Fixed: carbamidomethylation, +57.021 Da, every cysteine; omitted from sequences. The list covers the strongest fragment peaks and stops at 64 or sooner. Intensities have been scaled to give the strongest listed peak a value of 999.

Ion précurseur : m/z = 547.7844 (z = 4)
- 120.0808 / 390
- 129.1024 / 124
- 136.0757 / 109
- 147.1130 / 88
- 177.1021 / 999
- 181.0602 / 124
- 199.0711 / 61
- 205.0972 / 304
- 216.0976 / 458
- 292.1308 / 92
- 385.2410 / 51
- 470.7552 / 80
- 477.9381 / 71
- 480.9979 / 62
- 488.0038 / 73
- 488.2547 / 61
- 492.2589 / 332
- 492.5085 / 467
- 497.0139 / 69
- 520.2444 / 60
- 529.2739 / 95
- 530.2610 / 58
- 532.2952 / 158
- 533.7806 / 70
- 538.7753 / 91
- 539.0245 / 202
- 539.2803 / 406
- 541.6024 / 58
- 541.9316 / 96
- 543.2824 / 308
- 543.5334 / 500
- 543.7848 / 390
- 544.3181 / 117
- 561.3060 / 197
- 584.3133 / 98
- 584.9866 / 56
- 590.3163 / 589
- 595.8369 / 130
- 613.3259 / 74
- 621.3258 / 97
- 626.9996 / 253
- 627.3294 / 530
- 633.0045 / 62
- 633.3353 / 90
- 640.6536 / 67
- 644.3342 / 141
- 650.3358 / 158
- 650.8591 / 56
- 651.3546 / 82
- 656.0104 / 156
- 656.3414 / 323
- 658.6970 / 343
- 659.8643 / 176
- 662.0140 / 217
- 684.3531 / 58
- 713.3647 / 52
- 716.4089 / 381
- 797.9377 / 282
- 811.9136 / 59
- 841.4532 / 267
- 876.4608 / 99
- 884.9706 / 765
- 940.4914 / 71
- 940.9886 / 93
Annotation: 147.1130 -> y1 +K; 613.3259 -> y5; 595.8369 -> y10(2+); 659.8643 -> y11(2+) +Q; 716.4089 -> y12(2+) +L; 477.9381 -> y12(3+); 797.9377 -> y13(2+) +Y; 532.2952 -> y13(3+); 841.4532 -> y14(2+) +S; 561.3060 -> y14(3+); 884.9706 -> y15(2+) +S; 590.3163 -> y15(3+); 633.0045 -> y16(3+) +Q; 662.0140 -> y17(3+) +S; 205.0972 -> b2 +GF; 292.1308 -> b3 +S; 129.1024 -> y1-18; 650.8591 -> y11-18(2+); 651.3546 -> y11-17(2+); 876.4608 -> y15-17(2+); 940.4914 -> y16-17(2+); 177.1021 -> a2; 543.2824 -> p-18(4+); 543.5334 -> p-17(4+); 216.0976 -> internal SQ; 120.0808 -> immonium F; 136.0757 -> immonium Y; 543.7848 -> p-17(4+) iso1; 633.3353 -> y16(3+) iso1; 940.9886 -> y16-17(2+) iso1
Suggested sequence: GFSQSSYLQIHQKAHSIEK - confident
Modifications: none
Chemical formula: C97H150N28O30
Theoretical neutral mass: 2187.1073 Da
Precursor mass error: +0.6 ppm
Share of listed intensity explained: 60%
Backbone bonds with an ion: 10 of 18
Order taken from the database: G1-F2, I10-A14, H15-E18

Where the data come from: Sample details: run type: standard. The spectra were recorded with HCD fragmentation. Source: synthetic peptides.